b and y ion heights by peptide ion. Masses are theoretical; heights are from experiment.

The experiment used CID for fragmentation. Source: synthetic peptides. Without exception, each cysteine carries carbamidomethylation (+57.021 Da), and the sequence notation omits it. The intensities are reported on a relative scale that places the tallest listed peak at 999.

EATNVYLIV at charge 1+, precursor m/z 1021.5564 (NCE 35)
	{302.135, 1} <b3+>
	{344.254, 1} <y3+>
	{416.178, 3} <b4+>
	{507.318, 12} <y4+>
	{515.246, 41} <b5+>
	{606.386, 3} <y5+>
	{678.309, 66} <b6+>
	{720.429, 8} <y6+>
	{791.393, 307} <b7+>
	{821.477, 8} <y7+>
	{892.514, 1} <y8+>
	{904.477, 999} <b8+>

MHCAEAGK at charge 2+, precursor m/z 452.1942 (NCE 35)
	{147.113, 48} <y1+>
	{204.134, 107} <y2+>
	{269.107, 733} <b2+>
	{275.171, 135} <y3+>
	{379.141, 59} <b7++>
	{386.674, 530} <y7++>
	{429.137, 209} <b3+>
	{475.251, 79} <y5+>
	{629.217, 252} <b5+>
	{635.282, 999} <y6+>
	{700.254, 74} <b6+>
	{757.276, 46} <b7+>
	{772.341, 167} <y7+>

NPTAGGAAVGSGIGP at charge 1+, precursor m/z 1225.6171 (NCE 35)
	{430.230, 5} <y5+>
	{441.209, 2} <b5+>
	{487.251, 4} <y6+>
	{498.231, 3} <b6+>
	{569.268, 33} <b7+>
	{586.320, 44} <y7+>
	{640.305, 89} <b8+>
	{657.357, 52} <y8+>
	{728.394, 8} <y9+>
	{739.373, 363} <b9+>
	{785.415, 11} <y10+>
	{796.395, 63} <b10+>
	{842.437, 96} <y11+>
	{883.427, 83} <b11+>
	{913.474, 74} <y12+>
	{940.448, 108} <b12+>
	{1014.521, 49} <y13+>
	{1053.532, 999} <b13+>
	{1110.554, 527} <b14+>
	{1111.574, 237} <y14+>

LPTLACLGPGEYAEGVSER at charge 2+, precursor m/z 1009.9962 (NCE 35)
	{304.162, 2} <y2+>
	{312.192, 18} <b3+>
	{391.194, 62} <y3+>
	{425.276, 17} <b4+>
	{490.262, 21} <y4+>
	{496.313, 54} <b5+>
	{520.238, 17} <y9++>
	{547.283, 107} <y5+>
	{548.749, 21} <y10++>
	{597.275, 7} <y11++>
	{625.786, 20} <y12++>
	{656.344, 88} <b6+>
	{676.326, 100} <y6+>
	{682.328, 13} <y13++>
	{747.363, 105} <y7+>
	{762.343, 16} <y14++>
	{769.428, 166} <b7+>
	{797.862, 14} <y15++>
	{826.449, 127} <b8+>
	{854.404, 119} <y16++>
	{904.928, 55} <y17++>
	{910.427, 171} <y8+>
	{923.502, 21} <b9+>
	{953.454, 118} <y18++>
	{980.523, 30} <b10+>
	{1039.469, 49} <y9+>
	{1096.491, 26} <y10+>
	{1109.566, 65} <b11+>
	{1193.543, 649} <y11+>
	{1250.565, 999} <y12+>
	{1272.629, 47} <b12+>
	{1343.666, 47} <b13+>
	{1363.649, 247} <y13+>
	{1472.709, 86} <b14+>
	{1523.679, 279} <y14+>
	{1529.730, 7} <b15+>
	{1594.717, 136} <y15+>
	{1628.799, 100} <b16+>
	{1707.801, 45} <y16+>
	{1715.831, 3} <b17+>
	{1808.848, 30} <y17+>
	{1844.874, 13} <b18+>

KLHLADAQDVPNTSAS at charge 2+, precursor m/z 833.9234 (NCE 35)
	{242.186, 5} <b2+>
	{264.119, 1} <y3+>
	{365.167, 16} <y4+>
	{379.245, 10} <b3+>
	{439.248, 1} <b8++>
	{479.210, 7} <y5+>
	{492.329, 15} <b4+>
	{546.296, 11} <b10++>
	{563.366, 22} <b5+>
	{576.262, 492} <y6+>
	{594.822, 10} <b11++>
	{651.844, 20} <b12++>
	{675.331, 108} <y7+>
	{678.393, 62} <b6+>
	{702.367, 104} <b13++>
	{713.334, 12} <y14++>
	{745.884, 139} <b14++>
	{749.430, 42} <b7+>
	{769.876, 10} <y15++>
	{781.402, 441} <b15++>
	{790.358, 22} <y8+>
	{877.489, 50} <b8+>
	{918.416, 15} <y9+>
	{989.453, 28} <y10+>
	{992.516, 150} <b9+>
	{1091.584, 999} <b10+>
	{1104.480, 9} <y11+>
	{1175.517, 13} <y12+>
	{1188.637, 20} <b11+>
	{1288.602, 10} <y13+>
	{1302.680, 23} <b12+>
	{1403.728, 5} <b13+>
	{1425.661, 18} <y14+>
	{1490.760, 1} <b14+>
	{1538.745, 2} <y15+>
	{1561.797, 1} <b15+>

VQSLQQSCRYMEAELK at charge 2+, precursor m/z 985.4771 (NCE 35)
	{315.166, 22} <b3+>
	{389.239, 67} <y3+>
	{428.250, 8} <b4+>
	{460.277, 262} <y4+>
	{520.266, 22} <y8++>
	{544.269, 32} <b9++>
	{556.309, 46} <b5+>
	{589.319, 159} <y5+>
	{600.281, 49} <y9++>
	{625.801, 60} <b10++>
	{684.367, 70} <b6+>
	{691.321, 72} <b11++>
	{707.826, 103} <y11++>
	{720.360, 144} <y6+>
	{755.842, 157} <b12++>
	{771.856, 124} <y12++>
	{791.361, 411} <b13++>
	{828.398, 144} <y13++>
	{855.882, 284} <b14++>
	{871.914, 604} <y14++>
	{883.423, 135} <y7+>
	{912.424, 103} <b15++>
	{931.430, 168} <b8+>
	{935.943, 220} <y15++>
	{1039.524, 125} <y8+>
	{1087.531, 227} <b9+>
	{1199.555, 129} <y9+>
	{1250.595, 252} <b10+>
	{1286.587, 296} <y10+>
	{1381.635, 437} <b11+>
	{1414.645, 182} <y11+>
	{1510.678, 877} <b12+>
	{1542.704, 107} <y12+>
	{1581.715, 394} <b13+>
	{1655.788, 23} <y13+>
	{1710.757, 999} <b14+>
	{1742.820, 90} <y14+>
	{1823.841, 202} <b15+>